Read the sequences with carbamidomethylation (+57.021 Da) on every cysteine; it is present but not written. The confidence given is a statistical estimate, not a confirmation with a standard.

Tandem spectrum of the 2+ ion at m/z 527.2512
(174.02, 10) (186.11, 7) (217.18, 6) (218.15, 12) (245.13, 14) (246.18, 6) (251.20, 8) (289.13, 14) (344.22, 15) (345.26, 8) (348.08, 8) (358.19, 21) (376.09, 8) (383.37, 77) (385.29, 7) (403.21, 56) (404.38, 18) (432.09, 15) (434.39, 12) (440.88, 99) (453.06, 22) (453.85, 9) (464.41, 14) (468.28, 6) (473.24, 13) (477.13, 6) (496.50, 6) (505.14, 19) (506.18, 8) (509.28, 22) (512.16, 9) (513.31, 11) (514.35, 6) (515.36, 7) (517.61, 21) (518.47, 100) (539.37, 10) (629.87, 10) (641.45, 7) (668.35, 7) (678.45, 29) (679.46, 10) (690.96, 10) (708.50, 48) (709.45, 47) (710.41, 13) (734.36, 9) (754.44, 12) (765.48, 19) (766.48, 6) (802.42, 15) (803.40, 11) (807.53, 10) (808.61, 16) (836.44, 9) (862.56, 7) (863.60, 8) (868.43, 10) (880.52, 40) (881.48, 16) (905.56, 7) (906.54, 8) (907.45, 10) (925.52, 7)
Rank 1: [Acetyl]-MDSFKGQAK
Reliability: secure
Could also be: nothing close
Chemical formula: C45H72N12O15S
Mass error: -7.8 ppm
Intensity explained: 59%
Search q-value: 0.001
Residues whose order the peaks leave open: F4-K5
Fragment ions:
* 174.02 = b1
* 218.15 = y2
* 289.13 = b2
* 348.08 = a3
* 358.19 = b3-H2O
* 376.09 = b3
* 383.37 = y7++
* 385.29 = y4-H2O
* 403.21 = y4
* 404.38 = y4 isotope
* 440.88 = y8++
* 505.14 = b4-H2O
* 506.18 = b4-H2O isotope
* 518.47 = parent-H2O++
* 678.45 = y6
* 679.46 = y6 isotope
* 708.50 = b6
* 765.48 = y7
* 766.48 = y7 isotope
* 836.44 = b7
* 862.56 = y8-H2O
* 863.60 = y8-NH3
* 880.52 = y8
* 881.48 = y8 isotope
* 907.45 = b8

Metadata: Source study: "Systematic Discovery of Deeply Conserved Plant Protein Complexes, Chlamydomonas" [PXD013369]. This one is from Chlamydomonas reinhardtii. Sample details: run type: fraction series; strain: UTEX 2337 (cell wall-less); material: whole cells; extract: nuclear extract (CelLytic PN kit); method: size exclusion fractionation (BioSep-SEC-s4000), Orbitrap Fusion; fraction: 34. Digestion: trypsin. Expect fragment mass errors of up to 0.5 m/z.